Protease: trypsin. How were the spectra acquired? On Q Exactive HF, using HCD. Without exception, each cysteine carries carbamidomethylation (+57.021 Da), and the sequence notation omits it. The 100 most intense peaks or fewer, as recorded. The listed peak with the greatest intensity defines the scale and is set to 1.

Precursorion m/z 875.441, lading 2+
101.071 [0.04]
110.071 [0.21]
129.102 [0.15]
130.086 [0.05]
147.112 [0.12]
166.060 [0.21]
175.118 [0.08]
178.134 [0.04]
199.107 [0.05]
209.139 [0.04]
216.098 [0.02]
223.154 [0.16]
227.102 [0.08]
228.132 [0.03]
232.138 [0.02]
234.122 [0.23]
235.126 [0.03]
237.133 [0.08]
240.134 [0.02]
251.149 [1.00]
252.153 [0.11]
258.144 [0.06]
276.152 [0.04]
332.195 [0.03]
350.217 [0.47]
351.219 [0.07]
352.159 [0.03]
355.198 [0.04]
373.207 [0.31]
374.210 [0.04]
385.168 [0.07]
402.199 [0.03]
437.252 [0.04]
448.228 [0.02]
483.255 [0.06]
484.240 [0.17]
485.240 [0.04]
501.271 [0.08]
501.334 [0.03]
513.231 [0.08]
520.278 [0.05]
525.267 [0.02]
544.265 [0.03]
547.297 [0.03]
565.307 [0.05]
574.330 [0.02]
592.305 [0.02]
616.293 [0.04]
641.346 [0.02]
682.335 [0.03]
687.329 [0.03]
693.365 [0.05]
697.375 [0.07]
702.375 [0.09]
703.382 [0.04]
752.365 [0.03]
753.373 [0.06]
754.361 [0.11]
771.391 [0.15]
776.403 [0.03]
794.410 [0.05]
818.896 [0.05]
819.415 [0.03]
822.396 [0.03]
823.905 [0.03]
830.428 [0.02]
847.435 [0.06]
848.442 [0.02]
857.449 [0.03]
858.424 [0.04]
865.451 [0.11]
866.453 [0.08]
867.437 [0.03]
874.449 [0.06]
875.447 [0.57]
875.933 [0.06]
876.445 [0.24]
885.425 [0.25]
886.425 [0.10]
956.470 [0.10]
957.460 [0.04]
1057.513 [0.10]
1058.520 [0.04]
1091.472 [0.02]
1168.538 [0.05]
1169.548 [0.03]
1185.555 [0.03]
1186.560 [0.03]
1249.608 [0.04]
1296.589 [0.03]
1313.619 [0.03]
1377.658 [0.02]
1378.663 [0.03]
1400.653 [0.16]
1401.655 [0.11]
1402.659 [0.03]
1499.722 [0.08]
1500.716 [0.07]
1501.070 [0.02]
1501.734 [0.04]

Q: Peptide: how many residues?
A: Peptide length = 16 residues.

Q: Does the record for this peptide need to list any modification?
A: The answer is no.

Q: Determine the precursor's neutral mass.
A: A neutral mass of 1748.867 Da follows from (m/z − 1.00728) × 2.

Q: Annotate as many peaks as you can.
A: 147.112 (y1 +K), 276.152 (y2 +E), 373.207 (y3 +P), 501.271 (y4 +Q), 616.293 (y5 +D), 687.329 (y6 +A), 885.425 (y8 +PT), 956.470 (y9 +A), 1057.513 (y10 +T), 1185.555 (y11 +Q), 1313.619 (y12 +Q), 1400.653 (y13 +S), 1499.722 (y14 +V), 818.896 (y15^2 +H), 251.149 (b2 +LH), 350.217 (b3 +V), 437.252 (b4 +S), 565.307 (b5 +Q), 693.365 (b6 +Q), 794.410 (b7 +T), 865.451 (b8 +A), 1249.608 (b12), 1377.658 (b13 +Q), 129.102 (y1-H2O), 130.086 (y1-NH3), 258.144 (y2-H2O), 355.198 (y3-H2O), 483.255 (y4-H2O), 484.240 (y4-NH3), 1168.538 (y11-NH3), 1296.589 (y12-NH3), 547.297 (b5-H2O), 776.403 (b7-H2O), 847.435 (b8-H2O), 223.154 (a2), 199.107 (int PT), 209.139 (int HV-CO), 216.098 (int SQ), 227.102 (int PE), 237.133 (int HV), 385.168 (int PTAD), 513.231 (int PTADQ), 101.071 (immonium Q), 110.071 (immonium H), 252.153 (b2 isotope), 351.219 (b3 isotope), 374.210 (y3 isotope), 485.240 (y4-NH3 isotope), 848.442 (b8-H2O isotope), 866.453 (b8 isotope), 886.425 (y8 isotope), 1058.520 (y10 isotope), 1169.548 (y11-NH3 isotope), 1186.560 (y11 isotope), 1378.663 (b13 isotope), 1401.655 (y13 isotope), 1402.659 (y13 2nd isotope), 1500.716 (y14 isotope)

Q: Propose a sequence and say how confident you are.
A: LHVSQQTAPTADQPEK (0.99)

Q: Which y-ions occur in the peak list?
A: y1, y2, y3, y4, y5, y6, y8, y9, y10, y11, y12, y13, y14 and y15.

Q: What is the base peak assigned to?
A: The peak at m/z 251.149 is assigned to b2, which represents the first 2 residues (LH), charge 1+.

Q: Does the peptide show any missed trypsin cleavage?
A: No.

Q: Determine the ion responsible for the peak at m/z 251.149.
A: The m/z 251.149 peak is b2, meaning the first 2 residues (LH), charge 1+.